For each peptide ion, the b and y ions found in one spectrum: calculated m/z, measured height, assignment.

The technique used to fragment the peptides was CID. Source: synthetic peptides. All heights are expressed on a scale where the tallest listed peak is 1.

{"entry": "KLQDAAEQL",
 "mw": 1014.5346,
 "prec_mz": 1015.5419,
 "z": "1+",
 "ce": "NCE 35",
 "ms2": [[370.24,0.07,"b3"],[485.27,0.37,"b4"],[531.28,0.01,"y5"],[556.31,0.16,"b5"],[627.35,0.34,"b6"],[646.30,0.02,"y6"],[756.39,0.91,"b7"],[774.36,0.09,"y7"],[884.45,1.00,"b8"],[887.45,0.10,"y8"]]}

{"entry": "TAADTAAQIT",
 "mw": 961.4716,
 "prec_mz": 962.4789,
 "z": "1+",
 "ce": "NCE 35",
 "ms2": [[531.24,0.03,"b6"],[602.28,0.07,"b7"],[604.33,0.01,"y6"],[730.34,0.22,"b8"],[790.39,0.03,"y8"],[843.42,1.00,"b9"]]}

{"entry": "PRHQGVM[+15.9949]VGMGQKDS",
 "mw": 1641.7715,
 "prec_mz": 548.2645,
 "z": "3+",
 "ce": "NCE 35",
 "ms2": [[221.08,0.04,"y2"],[254.16,0.11,"b2"],[260.14,0.07,"b4^2"],[288.65,0.04,"b5^2"],[333.15,0.02,"y6^2"],[338.19,0.33,"b6^2"],[349.17,0.11,"y3"],[391.22,0.15,"b3"],[411.19,0.04,"y8^2"],[411.71,1.00,"b7^2"],[461.24,0.70,"b8^2"],[477.23,0.22,"y4"],[484.71,0.20,"y9^2"],[489.75,0.67,"b9^2"],[519.28,0.28,"b4"],[534.25,0.35,"y5"],[555.27,0.11,"b10^2"],[576.30,0.09,"b5"],[583.78,0.20,"b11^2"],[626.79,0.07,"y12^2"],[647.81,0.65,"b12^2"],[665.29,0.24,"y6"],[675.37,0.28,"b6"],[695.32,0.22,"y13^2"],[711.86,0.37,"b13^2"],[722.31,0.57,"y7"],[769.37,0.20,"b14^2"],[821.38,0.26,"y8"],[822.40,0.20,"b7"],[921.47,0.04,"b8"],[968.42,0.13,"y9"],[1124.51,0.02,"y11"]]}

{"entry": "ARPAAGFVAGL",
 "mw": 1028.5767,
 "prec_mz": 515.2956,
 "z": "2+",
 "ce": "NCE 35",
 "ms2": [[189.12,0.18,"y2"],[228.15,0.09,"b2"],[234.14,0.01,"b5^2"],[260.16,0.23,"y3"],[336.18,0.03,"b7^2"],[359.23,0.15,"y4"],[385.72,0.38,"b8^2"],[396.24,0.07,"b4"],[421.24,0.84,"b9^2"],[449.75,1.00,"b10^2"],[467.27,0.14,"b5"],[479.78,0.08,"y10^2"],[506.30,0.85,"y5"],[524.29,0.08,"b6"],[563.32,0.05,"y6"],[634.36,0.08,"y7"],[671.36,0.28,"b7"],[770.43,0.80,"b8"],[802.45,0.27,"y9"],[841.47,0.49,"b9"],[898.49,0.16,"b10"]]}

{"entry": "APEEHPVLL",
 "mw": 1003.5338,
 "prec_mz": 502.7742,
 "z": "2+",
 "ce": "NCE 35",
 "ms2": [[169.10,0.02,"b2"],[245.19,0.26,"y2"],[298.14,0.01,"b3"],[331.15,0.02,"b6^2"],[344.25,0.01,"y3"],[354.21,0.01,"y6^2"],[380.68,0.24,"b7^2"],[418.73,0.01,"y7^2"],[427.18,0.03,"b4"],[437.23,1.00,"b8^2"],[441.31,0.18,"y4"],[467.26,0.38,"y8^2"],[564.24,0.18,"b5"],[578.37,0.02,"y5"],[661.29,0.01,"b6"],[707.41,0.03,"y6"],[760.36,0.49,"b7"],[836.45,0.08,"y7"],[873.45,0.19,"b8"]]}

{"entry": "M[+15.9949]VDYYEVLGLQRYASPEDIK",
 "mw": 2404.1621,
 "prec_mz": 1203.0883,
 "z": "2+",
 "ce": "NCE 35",
 "ms2": [[601.32,0.38,"y5"],[688.26,0.25,"b5"],[688.86,0.06,"y12^2"],[759.39,0.06,"y7"],[794.94,0.06,"y14^2"],[817.31,0.06,"b6"],[916.38,0.12,"b7"],[922.45,0.12,"y8"],[1022.52,1.00,"y17^2"],[1029.46,0.06,"b8"],[1073.49,0.12,"b18^2"],[1078.55,0.12,"y9"],[1080.04,0.12,"y18^2"],[1130.04,0.12,"b19^2"],[1319.70,0.06,"y11"],[1376.72,0.31,"y12"],[1483.72,0.12,"b12"],[1489.80,0.19,"y13"],[1588.87,0.12,"y14"],[1717.83,0.31,"b14"],[1804.86,0.38,"b15"]]}

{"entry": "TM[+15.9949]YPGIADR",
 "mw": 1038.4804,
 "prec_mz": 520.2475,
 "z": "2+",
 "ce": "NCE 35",
 "ms2": [[175.12,0.04,"y1"],[249.09,0.43,"b2"],[290.15,0.03,"y2"],[314.67,0.01,"y6^2"],[361.18,0.11,"y3"],[396.21,0.10,"y7^2"],[412.15,0.53,"b3"],[469.72,0.05,"y8^2"],[474.27,0.02,"y4"],[509.21,0.02,"b4"],[531.29,0.06,"y5"],[628.34,1.00,"y6"],[679.31,0.07,"b6"],[750.35,0.02,"b7"],[791.40,0.92,"y7"],[865.38,0.02,"b8"]]}

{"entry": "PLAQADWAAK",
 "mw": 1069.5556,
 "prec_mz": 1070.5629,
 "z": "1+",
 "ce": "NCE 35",
 "ms2": [[410.24,0.29,"b4"],[475.27,0.65,"y4"],[481.28,0.25,"b5"],[590.29,0.21,"y5"],[596.30,1.00,"b6"],[661.33,0.29,"y6"],[782.38,0.64,"b7"],[789.39,0.16,"y7"],[853.42,0.91,"b8"],[860.43,0.56,"y8"],[924.46,0.88,"b9"],[973.51,0.09,"y9"]]}

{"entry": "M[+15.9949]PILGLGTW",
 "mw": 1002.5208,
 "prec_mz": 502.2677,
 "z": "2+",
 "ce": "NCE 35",
 "ms2": [[205.10,0.56,"y1"],[245.10,0.06,"b2"],[306.14,0.11,"y2"],[358.18,0.11,"b3"],[363.17,0.11,"y3"],[471.26,0.28,"b4"],[476.25,0.17,"y4"],[528.29,0.11,"b5"],[533.27,0.11,"y5"],[641.37,0.22,"b6"],[646.36,0.11,"y6"],[698.39,0.11,"b7"],[799.44,1.00,"b8"]]}